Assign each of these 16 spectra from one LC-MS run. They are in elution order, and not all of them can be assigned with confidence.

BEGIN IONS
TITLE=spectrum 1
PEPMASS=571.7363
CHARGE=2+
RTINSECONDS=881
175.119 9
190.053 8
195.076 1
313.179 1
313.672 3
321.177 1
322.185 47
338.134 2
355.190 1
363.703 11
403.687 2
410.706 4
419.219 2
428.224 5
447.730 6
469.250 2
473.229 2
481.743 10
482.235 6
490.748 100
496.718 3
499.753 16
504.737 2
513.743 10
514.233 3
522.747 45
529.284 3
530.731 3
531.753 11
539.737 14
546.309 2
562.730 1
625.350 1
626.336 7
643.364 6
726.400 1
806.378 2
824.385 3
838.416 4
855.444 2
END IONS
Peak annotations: 175.119 y1 | 546.309 y4 | 643.364 y5 | 322.185 y5^2+ | 190.053 b1 | 529.284 y4-17 | 625.350 y5-18 | 626.336 y5-17 | 313.179 y5-18^2+ | 313.672 y5-17^2+ | 726.400 y6-98 | 363.703 y6-98^2+ | 403.687 y6-18^2+ | 855.444 y7-98 | 428.224 y7-98^2+ | 522.747 precursor-98^2+ | 539.737 precursor-64^2+ | 562.730 precursor-18^2+ | 469.250 internal PSQR
Peptide candidates:
#1 [+42.0106]-M[+15.9949]ET[+79.9663]PSQRR	0.99
Formula: C41H72N15O19PS | Calculated mass: 1141.4587 Da | Bonds covered: 4 of 7 | Protein: Prelamin-A/C (LMNA, P02545) | Location: 1-8

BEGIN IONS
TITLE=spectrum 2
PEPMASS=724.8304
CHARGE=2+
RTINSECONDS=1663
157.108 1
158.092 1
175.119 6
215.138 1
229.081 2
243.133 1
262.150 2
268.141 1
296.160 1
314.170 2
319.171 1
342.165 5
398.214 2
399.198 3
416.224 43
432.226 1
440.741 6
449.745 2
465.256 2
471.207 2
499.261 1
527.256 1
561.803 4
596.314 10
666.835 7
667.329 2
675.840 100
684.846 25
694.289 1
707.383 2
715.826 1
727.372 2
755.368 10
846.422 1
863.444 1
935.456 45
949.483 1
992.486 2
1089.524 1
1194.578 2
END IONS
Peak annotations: 175.119 y1 | 262.150 y2 | 319.171 y3 | 416.224 y4 | 694.289 y6 | 229.081 b2 | 342.165 b3 | 471.207 b4 | 755.368 b6 | 157.108 y1-18 | 158.092 y1-17 | 398.214 y4-18 | 399.198 y4-17 | 499.261 y5-98 | 596.314 y6-98 | 440.741 y8-98^2+ | 561.803 y10-98^2+ | 935.456 b8-98 | 1089.524 b10-98 | 314.170 a3 | 727.372 a6 | 675.840 precursor-98^2+ | 715.826 precursor-18^2+ | 215.138 internal EI-28 | 243.133 internal EI
Peptide candidates:
#1 [+42.0106]-GEIEQRPT[+79.9663]PGSR	0.99
Formula: C56H94N19O24P | Calculated mass: 1447.6457 Da | Bonds covered: 8 of 11 | Protein: FERM, ARHGEF and pleckstrin domain-containing protein 1 (FARP1, Q9Y4F1) | Location: 2-13

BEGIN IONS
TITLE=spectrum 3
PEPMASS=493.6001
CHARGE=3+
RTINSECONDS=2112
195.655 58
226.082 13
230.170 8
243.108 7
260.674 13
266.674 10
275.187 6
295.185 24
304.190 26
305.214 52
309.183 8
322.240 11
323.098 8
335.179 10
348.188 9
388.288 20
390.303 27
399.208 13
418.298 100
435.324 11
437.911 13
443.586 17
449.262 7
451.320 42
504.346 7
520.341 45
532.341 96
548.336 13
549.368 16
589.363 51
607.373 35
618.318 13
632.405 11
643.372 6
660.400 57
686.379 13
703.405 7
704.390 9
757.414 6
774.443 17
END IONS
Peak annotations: 451.320 y1 | 618.318 y2 | 418.298 b1 | 532.341 b2 | 660.400 b3 | 774.443 b4 | 520.341 y2-98 | 260.674 y2-98^2+ | 607.373 y3-98 | 304.190 y3-98^2+ | 643.372 b3-17 | 757.414 b4-17 | 390.303 a1 | 504.346 a2 | 632.405 a3 | 243.108 internal NQ | 305.214 intact tag
Peptide candidates:
#1 [+304.2071]-INQNSS[+79.9663]K[+304.2071]	0.99
Formula: C47[13C]14H106N13[15N]4O22P | Calculated mass: 1477.7787 Da | Bonds covered: 6 of 6 | Protein: tRNA (guanine(6)-N(2))-methyltransferase THUMP3 (THUMPD3, Q9BV44) | Location: 149-155

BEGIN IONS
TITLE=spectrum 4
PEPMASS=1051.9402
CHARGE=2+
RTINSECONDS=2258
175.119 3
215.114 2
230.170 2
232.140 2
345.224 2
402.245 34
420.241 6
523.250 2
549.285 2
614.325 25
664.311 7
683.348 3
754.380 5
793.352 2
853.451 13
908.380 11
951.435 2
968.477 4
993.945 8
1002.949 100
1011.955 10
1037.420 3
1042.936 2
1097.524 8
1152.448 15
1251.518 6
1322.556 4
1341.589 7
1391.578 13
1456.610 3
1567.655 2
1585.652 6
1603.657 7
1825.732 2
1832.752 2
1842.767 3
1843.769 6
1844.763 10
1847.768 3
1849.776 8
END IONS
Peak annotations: 175.119 y1 | 232.140 y2 | 345.224 y3 | 402.245 y4 | 614.325 y6 | 951.435 y9 | 420.241 b1 | 549.285 b2 | 664.311 b3 | 793.352 b4 | 908.380 b5 | 1037.420 b6 | 1152.448 b7 | 1251.518 b8 | 1322.556 b9 | 215.114 y2-17 | 683.348 y7-98 | 754.380 y8-98 | 853.451 y9-98 | 968.477 y10-98 | 1097.524 y11-98 | 1341.589 y13-98 | 1456.610 y14-98 | 1585.652 y15-98 | 1391.578 b10-98 | 1603.657 b12-98 | 1002.949 precursor-98^2+ | 1042.936 precursor-18^2+
Peptide candidates:
#1 [+304.2071]-DEDEDEDVAS[+79.9663]PDGLGR	0.99
Formula: C75[13C]7H129N20[15N]2O40P | Calculated mass: 2101.8650 Da | Bonds covered: 14 of 15 | Protein: Zinc finger and BTB domain-containing protein 7A (ZBTB7A, O95365) | Location: 540-555

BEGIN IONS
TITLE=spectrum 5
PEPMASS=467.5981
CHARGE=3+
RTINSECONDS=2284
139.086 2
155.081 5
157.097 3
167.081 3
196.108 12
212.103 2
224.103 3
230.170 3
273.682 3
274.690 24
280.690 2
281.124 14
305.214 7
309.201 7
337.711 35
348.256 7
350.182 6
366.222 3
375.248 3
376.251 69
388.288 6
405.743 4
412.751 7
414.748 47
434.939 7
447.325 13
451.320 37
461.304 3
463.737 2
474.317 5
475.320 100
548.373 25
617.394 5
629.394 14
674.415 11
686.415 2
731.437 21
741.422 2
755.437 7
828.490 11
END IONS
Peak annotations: 451.320 y1 | 548.373 y2 | 274.690 y2^2+ | 463.737 y6^2+ | 376.251 b1 | 475.320 b2 | 629.394 b4 | 686.415 b5 | 617.394 y3-98 | 309.201 y3-98^2+ | 674.415 y4-98 | 337.711 y4-98^2+ | 731.437 y5-98 | 366.222 y5-98^2+ | 828.490 y6-98 | 414.748 y6-98^2+ | 755.437 b6-98 | 348.256 a1 | 447.325 a2 | 434.939 precursor-98^3+ | 155.081 internal PG | 212.103 internal PGG | 305.214 intact tag
Peptide candidates:
#1 [+304.2071]-AVPGGS[+79.9663]PK[+304.2071]	0.99
Formula: C47[13C]14H104N11[15N]4O19P | Calculated mass: 1399.7722 Da | Bonds covered: 6 of 7 | Protein: Rho guanine nucleotide exchange factor 26 (ARHGEF26, Q96DR7) | Location: 119-126

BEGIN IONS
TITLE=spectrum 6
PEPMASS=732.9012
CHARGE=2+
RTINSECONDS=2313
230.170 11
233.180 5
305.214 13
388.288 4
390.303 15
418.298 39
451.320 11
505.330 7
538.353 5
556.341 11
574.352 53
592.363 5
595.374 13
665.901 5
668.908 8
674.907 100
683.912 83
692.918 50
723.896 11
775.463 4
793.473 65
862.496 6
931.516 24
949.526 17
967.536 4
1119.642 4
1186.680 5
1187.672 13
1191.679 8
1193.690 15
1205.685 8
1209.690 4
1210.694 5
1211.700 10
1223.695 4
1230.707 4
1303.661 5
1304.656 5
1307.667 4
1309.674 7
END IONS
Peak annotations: 451.320 y1 | 538.353 y2 | 595.374 y3 | 793.473 y5 | 418.298 b1 | 505.330 b2 | 775.463 y5-18 | 862.496 y6-98 | 949.526 y7-98 | 574.352 b3-98 | 390.303 a1 | 683.912 precursor-98^2+ | 723.896 precursor-18^2+ | 305.214 intact tag
Peptide candidates:
#1 [+304.2071]-ISS[+79.9663]PTGSK[+304.2071]	0.98
Formula: C48[13C]14H108N11[15N]4O22P | Calculated mass: 1463.7882 Da | Bonds covered: 6 of 7 | Protein: Prohibitin-2 (PHB2, Q99623) | Location: 90-97

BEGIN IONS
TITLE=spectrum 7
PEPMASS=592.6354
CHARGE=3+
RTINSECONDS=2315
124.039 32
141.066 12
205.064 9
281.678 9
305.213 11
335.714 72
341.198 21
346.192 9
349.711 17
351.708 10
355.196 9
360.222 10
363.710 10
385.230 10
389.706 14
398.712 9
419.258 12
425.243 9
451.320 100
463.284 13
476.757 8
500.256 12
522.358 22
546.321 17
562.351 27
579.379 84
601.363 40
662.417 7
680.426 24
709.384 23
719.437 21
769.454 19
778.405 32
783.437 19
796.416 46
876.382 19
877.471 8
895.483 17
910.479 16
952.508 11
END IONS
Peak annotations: 451.320 y1 | 579.379 y2 | 363.710 y3^2+ | 783.437 y4 | 463.284 b2 | 562.351 y2-17 | 281.678 y2-17^2+ | 662.417 y3-64 | 355.196 y3-17^2+ | 719.437 y4-64 | 476.757 y6-17^2+ | 546.321 b3-98 | 709.384 b4-98 | 796.416 b5-98 | 876.382 b5-18 | 895.483 b6-98 | 952.508 b7-98 | 205.064 internal GM[+15.9949] | 305.213 intact tag
Peptide candidates:
#1 [+304.2071]-SAT[+79.9663]YSVGM[+15.9949]QK[+304.2071]	0.90
#2 [+304.2071]-S[+79.9663]ATYSVGM[+15.9949]QK[+304.2071]	0.05
The doubt is over which residue is modified.
Formula: C61[13C]14H125N14[15N]4O26PS | Calculated mass: 1774.8822 Da | Bonds covered: 5 of 9

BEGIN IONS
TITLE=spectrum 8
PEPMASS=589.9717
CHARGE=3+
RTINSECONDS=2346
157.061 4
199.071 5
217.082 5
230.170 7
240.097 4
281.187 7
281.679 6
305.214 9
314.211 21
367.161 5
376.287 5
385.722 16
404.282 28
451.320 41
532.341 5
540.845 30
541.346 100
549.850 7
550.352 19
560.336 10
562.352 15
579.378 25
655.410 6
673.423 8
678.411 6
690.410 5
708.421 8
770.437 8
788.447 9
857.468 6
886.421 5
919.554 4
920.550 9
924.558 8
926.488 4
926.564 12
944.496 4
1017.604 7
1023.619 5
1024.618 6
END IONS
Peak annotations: 451.320 y1 | 579.378 y2 | 708.421 y3 | 404.282 b1 | 886.421 b5 | 562.352 y2-17 | 281.679 y2-17^2+ | 690.410 y3-18 | 560.336 b3-98 | 673.423 b4-98 | 788.447 b5-98 | 376.287 a1 | 305.214 intact tag
Peptide candidates:
#1 [+304.2071]-VSS[+79.9663]IDSSEQK[+304.2071]	0.55
#2 [+304.2071]-VS[+79.9663]SIDSSEQK[+304.2071]	0.45
The doubt is over which residue is modified.
Protein: Rho GTPase-activating protein 12 (ARHGAP12, Q8IWW6) | Location: 615-624

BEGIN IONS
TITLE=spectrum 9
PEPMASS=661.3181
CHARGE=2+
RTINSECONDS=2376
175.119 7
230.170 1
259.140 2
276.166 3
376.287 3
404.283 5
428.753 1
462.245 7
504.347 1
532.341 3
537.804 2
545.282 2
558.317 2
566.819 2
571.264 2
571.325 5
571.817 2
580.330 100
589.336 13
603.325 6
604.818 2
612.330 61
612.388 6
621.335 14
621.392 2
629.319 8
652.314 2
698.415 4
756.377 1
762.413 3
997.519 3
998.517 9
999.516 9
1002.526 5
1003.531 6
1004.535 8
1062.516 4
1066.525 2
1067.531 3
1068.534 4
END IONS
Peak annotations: 175.119 y1 | 276.166 y2 | 462.245 y3 | 404.283 b1 | 532.341 b2 | 259.140 y2-17 | 545.282 y4-98 | 762.413 b4-98 | 376.287 a1 | 504.347 a2 | 612.330 precursor-98^2+ | 629.319 precursor-64^2+ | 652.314 precursor-18^2+
Peptide candidates:
#1 [+304.2071]-VQM[+15.9949]T[+79.9663]WTR	0.99
Formula: C48[13C]7H90N13[15N]2O18PS | Calculated mass: 1320.6222 Da | Bonds covered: 5 of 6 | Protein: Solute carrier family 12 member 7 (SLC12A7, Q9Y666) | Location: 977-983

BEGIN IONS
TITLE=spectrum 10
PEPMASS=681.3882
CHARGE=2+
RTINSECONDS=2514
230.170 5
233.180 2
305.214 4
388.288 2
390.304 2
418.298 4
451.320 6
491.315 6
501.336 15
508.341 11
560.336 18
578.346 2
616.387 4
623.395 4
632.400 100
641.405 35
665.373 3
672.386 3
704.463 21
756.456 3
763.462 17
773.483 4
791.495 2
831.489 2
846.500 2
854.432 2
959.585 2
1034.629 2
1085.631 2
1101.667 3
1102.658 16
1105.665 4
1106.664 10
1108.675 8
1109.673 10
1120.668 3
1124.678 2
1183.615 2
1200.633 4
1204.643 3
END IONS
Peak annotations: 451.320 y1 | 508.341 y2 | 763.462 y5 | 418.298 b1 | 854.432 b5 | 491.315 y2-17 | 846.500 y6-98 | 501.336 b2-98 | 756.456 b5-98 | 390.304 a1 | 632.400 precursor-98^2+ | 672.386 precursor-18^2+ | 305.214 intact tag
Peptide candidates:
#1 [+304.2071]-LT[+79.9663]PSAGK[+304.2071]	0.98
Formula: C45[13C]14H103N10[15N]4O19P | Calculated mass: 1360.7613 Da | Bonds covered: 4 of 6 | Protein: Proliferation marker protein Ki-67 (MKI67, P46013)

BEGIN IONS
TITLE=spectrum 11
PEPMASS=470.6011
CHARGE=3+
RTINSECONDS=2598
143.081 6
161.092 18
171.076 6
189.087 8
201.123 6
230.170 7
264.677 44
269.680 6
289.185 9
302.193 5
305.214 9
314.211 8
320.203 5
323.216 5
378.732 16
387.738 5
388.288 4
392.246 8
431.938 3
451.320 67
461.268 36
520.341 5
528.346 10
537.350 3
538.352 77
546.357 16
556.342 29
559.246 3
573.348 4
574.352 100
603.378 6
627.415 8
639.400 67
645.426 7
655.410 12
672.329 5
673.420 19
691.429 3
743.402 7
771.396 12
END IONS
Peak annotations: 451.320 y1 | 538.352 y2 | 269.680 y2^2+ | 639.400 y3 | 320.203 y3^2+ | 392.246 b1 | 559.246 b2 | 672.329 b3 | 771.396 b4 | 520.341 y2-18 | 461.268 b2-98 | 574.352 b3-98 | 673.420 b4-98 | 743.402 a4 | 161.092 internal TS-28 | 171.076 internal TS-18 | 189.087 internal TS | 201.123 internal VT | 305.214 intact tag
Peptide candidates:
#1 [+304.2071]-SS[+79.9663]LVTSK[+304.2071]	0.98
Formula: C46[13C]14H107N10[15N]4O21P | Calculated mass: 1408.7824 Da | Bonds covered: 6 of 6 | Protein: Alpha-endosulfine (ENSA, O43768) | Location: 108-114

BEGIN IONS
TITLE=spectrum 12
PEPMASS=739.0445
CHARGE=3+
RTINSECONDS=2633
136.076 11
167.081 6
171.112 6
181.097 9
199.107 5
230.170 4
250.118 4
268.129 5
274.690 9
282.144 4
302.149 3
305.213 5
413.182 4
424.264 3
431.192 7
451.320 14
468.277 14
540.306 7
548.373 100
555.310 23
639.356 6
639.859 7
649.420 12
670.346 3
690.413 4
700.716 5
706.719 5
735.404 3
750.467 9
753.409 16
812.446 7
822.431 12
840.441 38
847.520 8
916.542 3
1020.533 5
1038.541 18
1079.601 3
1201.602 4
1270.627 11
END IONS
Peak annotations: 451.320 y1 | 548.373 y2 | 274.690 y2^2+ | 649.420 y3 | 750.467 y4 | 847.520 y5 | 424.264 y5^2+ | 468.277 b1 | 555.310 b2 | 753.409 b4 | 840.441 b5 | 1038.541 b7 | 1201.602 b8 | 916.542 y6-98 | 1079.601 y7-98 | 540.306 y7-98^2+ | 639.356 y9-98^2+ | 735.404 b4-18 | 822.431 b5-18 | 1020.533 b7-18 | 1270.627 b9-98 | 812.446 a5 | 171.112 internal PT-28 | 181.097 internal PT-18 | 199.107 internal PT | 136.076 imm(Y) | 305.213 intact tag | 639.859 y9-98^2+ isotope
Peptide candidates:
#1 [+304.2071]-YSPTSPTYS[+79.9663]PTTPK[+304.2071]	0.99
Formula: C85[13C]14H154N17[15N]4O33P | Calculated mass: 2214.1107 Da | Bonds covered: 11 of 13 | Protein: DNA-directed RNA polymerase II subunit RPB1 (POLR2A, P24928) | Location: 1874-1887

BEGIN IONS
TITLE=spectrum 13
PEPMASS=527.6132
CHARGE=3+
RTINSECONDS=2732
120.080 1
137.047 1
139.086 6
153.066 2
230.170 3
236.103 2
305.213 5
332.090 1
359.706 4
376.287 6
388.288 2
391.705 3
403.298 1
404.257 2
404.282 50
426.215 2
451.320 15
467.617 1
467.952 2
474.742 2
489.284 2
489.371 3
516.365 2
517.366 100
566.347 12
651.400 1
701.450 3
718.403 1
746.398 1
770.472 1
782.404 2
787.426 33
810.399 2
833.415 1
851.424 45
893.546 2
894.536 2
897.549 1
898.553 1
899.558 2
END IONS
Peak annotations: 451.320 y1 | 566.347 y2 | 404.282 b1 | 517.366 b2 | 701.450 b4 | 782.404 y4-98 | 391.705 y4-98^2+ | 770.472 b5-98 | 376.287 a1 | 489.371 a2 | 305.213 intact tag
Peptide candidates:
#1 [+304.2071]-VLPSS[+79.9663]M[+15.9949]DK[+304.2071]	0.98
Formula: C53[13C]14H116N11[15N]4O23PS | Calculated mass: 1579.8178 Da | Bonds covered: 5 of 7 | Protein: Uncharacterized protein KIAA1671 (KIAA1671, Q9BY89) | Location: 1771-1778

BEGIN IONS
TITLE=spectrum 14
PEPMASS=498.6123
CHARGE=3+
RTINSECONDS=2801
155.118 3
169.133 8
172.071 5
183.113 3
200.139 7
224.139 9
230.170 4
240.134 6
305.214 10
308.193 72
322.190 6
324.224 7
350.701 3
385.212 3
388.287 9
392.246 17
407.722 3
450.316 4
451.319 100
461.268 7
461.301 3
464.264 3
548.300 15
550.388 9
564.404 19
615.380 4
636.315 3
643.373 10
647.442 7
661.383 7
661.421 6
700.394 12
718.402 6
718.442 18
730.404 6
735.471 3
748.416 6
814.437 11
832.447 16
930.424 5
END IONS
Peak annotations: 451.319 y1 | 564.404 y2 | 735.471 y4 | 392.246 b1 | 930.424 b6 | 661.421 y3-17 | 718.442 y4-17 | 461.268 b2-98 | 548.300 b3-98 | 661.383 b4-98 | 718.402 b5-98 | 832.447 b6-98 | 172.071 internal GN | 305.214 intact tag
Peptide candidates:
#1 [+304.2071]-SS[+79.9663]SLGNLK[+304.2071]	0.60
#2 [+304.2071]-SSS[+79.9663]LGNLK[+304.2071]	0.40
The doubt is over which residue is modified.
Protein: Liprin-beta-1 (PPFIBP1, Q86W92) | Location: 464-471

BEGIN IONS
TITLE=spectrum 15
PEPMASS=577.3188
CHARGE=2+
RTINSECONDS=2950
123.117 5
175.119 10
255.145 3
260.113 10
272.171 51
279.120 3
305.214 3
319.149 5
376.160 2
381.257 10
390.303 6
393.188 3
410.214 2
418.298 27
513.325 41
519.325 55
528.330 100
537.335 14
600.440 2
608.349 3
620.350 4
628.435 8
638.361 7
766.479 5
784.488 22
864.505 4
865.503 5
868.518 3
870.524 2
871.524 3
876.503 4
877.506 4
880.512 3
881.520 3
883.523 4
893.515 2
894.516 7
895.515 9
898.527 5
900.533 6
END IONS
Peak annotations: 175.119 y1 | 272.171 y2 | 418.298 b1 | 628.435 b3 | 255.145 y2-17 | 638.361 y6-98 | 784.488 b5-98 | 390.303 a1 | 600.440 a3 | 528.330 precursor-98^2+ | 305.214 intact tag
Peptide candidates:
#1 [+304.2071]-LPLSS[+79.9663]PR	0.75
#2 [+304.2071]-LPISS[+79.9663]PR	0.20
Mass alone cannot separate the I and L versions.

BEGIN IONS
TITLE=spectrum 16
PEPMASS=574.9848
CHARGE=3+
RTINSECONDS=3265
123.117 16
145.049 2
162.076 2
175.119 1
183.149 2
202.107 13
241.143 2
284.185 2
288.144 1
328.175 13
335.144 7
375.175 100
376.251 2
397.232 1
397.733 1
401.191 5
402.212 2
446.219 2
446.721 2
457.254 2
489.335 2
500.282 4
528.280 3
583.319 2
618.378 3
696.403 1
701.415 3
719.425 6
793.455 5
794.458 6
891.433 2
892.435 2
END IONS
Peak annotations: 175.119 y1 | 500.282 y4 | 891.433 y7 | 446.219 y7^2+ | 376.251 b1 | 489.335 b2 | 618.378 b3 | 719.425 b4 | 583.319 y5-98 | 696.403 y6-98 | 793.455 y7-98 | 397.232 y7-98^2+ | 701.415 b4-18
Peptide candidates:
#1 [+304.2071]-ALETIPIT[+79.9663]PVER	0.99
Formula: C68[13C]7H129N16[15N]2O25P | Calculated mass: 1721.9289 Da | Bonds covered: 7 of 11 | Protein: Bridge-like lipid transfer protein family member 1 (BLTP1, Q2LD37) | Location: 3989-4000

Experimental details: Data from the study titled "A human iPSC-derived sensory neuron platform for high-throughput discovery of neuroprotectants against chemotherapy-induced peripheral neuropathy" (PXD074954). Sample: Homo sapiens. Sample details: run type: fraction series; extract: Fe-NTA phosphopeptide enrichment; fraction: 3. The proteins underwent trypsin digestion. Acquisition: HCD on Orbitrap Ascend.